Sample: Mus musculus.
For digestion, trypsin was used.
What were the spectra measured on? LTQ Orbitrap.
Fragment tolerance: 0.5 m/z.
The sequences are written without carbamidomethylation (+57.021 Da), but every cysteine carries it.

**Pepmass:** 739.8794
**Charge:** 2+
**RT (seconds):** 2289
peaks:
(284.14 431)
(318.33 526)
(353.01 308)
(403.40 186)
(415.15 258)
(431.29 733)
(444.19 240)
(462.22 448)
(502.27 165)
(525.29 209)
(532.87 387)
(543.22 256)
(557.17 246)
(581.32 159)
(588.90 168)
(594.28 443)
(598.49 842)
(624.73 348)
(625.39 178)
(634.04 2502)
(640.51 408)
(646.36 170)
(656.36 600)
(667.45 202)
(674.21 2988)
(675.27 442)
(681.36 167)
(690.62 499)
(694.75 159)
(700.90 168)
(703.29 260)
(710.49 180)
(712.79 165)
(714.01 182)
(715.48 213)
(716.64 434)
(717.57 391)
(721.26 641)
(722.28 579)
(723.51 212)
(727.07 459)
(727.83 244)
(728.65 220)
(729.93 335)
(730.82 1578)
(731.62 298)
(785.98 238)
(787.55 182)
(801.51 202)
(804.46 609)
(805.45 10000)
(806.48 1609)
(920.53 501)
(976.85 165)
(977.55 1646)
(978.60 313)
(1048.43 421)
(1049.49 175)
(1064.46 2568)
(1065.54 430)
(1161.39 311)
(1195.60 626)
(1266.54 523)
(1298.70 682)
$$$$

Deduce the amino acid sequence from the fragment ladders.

Charge 2+ and m/z 739.8794 put the neutral mass of the precursor at 1477.744 Da.

y-ion ladder, read starting at the C-terminus, from H2O plus a proton (19.018):
y2 318.33: +299.31 = perhaps L/I + W (order unknown)
y3 431.29: +112.96 = L/I
y4 594.28: +162.99 = Y
y6 805.45: +211.17 = perhaps N + P (order unknown)
y7 920.53: +115.08 = D
y8 977.55: +57.02 = G
y9 1064.46: +86.91 = S
y10 1195.60: +131.14 = M
y11 1266.54: +70.94 = A
Last y -> MH+ (whole peptide): 212.21 = perhaps D + P, or L/I + V (order unknown)

b series, read from the N-terminus, beginning at a proton (1.007):
b ion 284.14: +283.13 = perhaps P + W (order unknown)
b ion 415.15: +131.01 = M
b ion 674.21: +259.06 = perhaps C(+57.02) + V, or K/Q + M (order unknown)
b ion 1048.43: +374.22 = a gap, left open
b ion 1161.39: +112.96 = L/I
b ion 1298.70: +137.31 = H
From the last b ion to the whole peptide (MH+, less water): 162.04 = a gap, left open

Together the steps give {212.21}AMSGD{211.17}YLH{162.04}, with each open stretch written as its mass. Any L could be I.

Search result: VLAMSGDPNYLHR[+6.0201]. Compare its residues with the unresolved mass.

The gap of 212.21 is VL, calculated 212.152.
The gap of 211.17 is PN, calculated 211.096.
The gap of 162.04 is R[+6.0201], calculated 162.121.
Whole peptide: calculated 1477.744 Da, measured 1477.744.

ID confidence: near certain
Fragment assignments: 284.14: b(3), 318.33: y(2), 415.15: b(4), 431.29: y(3), 532.87: y(9)^2, 594.28: y(4), 598.49: y(10)^2, 634.04: y(11)^2, 656.36: b(7)-18, 674.21: b(7), 675.27: b(7) isotope, 730.82: prec-18^2, 805.45: y(6), 806.48: y(6) isotope, 920.53: y(7), 977.55: y(8), 978.60: y(8) isotope, 1048.43: b(10), 1049.49: b(10) isotope, 1064.46: y(9), 1065.54: y(9) isotope, 1161.39: b(11), 1195.60: y(10), 1266.54: y(11), 1298.70: b(12)